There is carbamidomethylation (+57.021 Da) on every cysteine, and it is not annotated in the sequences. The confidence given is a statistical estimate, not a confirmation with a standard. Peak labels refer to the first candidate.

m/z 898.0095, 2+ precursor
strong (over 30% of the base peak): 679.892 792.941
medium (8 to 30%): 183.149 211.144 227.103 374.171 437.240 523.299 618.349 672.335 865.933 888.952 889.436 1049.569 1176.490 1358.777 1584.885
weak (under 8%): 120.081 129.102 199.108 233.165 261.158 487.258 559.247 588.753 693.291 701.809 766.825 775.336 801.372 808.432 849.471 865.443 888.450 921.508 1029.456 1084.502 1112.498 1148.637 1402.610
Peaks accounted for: 523.299: y(4); 808.432: y(7) +AVD; 921.508: y(8) +L; 1049.569: y(9) +Q; 1148.637: y(10) +V; 1358.777: y(12) +PL; 679.892: y(12)++; 1584.885: y(14) +PE; 792.941: y(14)++; 849.471: y(15)++ +I; 211.144: b(2) +PI; 437.240: b(4) +PE; 183.149: a(2); 199.108: internal PE-CO; 227.103: internal PE
Candidate sequences:
1. PIPEPLVQLAVDKGYR (99%)
Mass error: +0.3 ppm | Explained intensity: 60% | Stretches of unproven order: P3-E4, P5-L6, A10-D12, K13-R16

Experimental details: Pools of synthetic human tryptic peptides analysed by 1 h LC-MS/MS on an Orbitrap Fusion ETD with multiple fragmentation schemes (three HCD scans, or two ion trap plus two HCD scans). The sample: run type: standard. Fragmentation type: HCD. Material: synthetic peptides.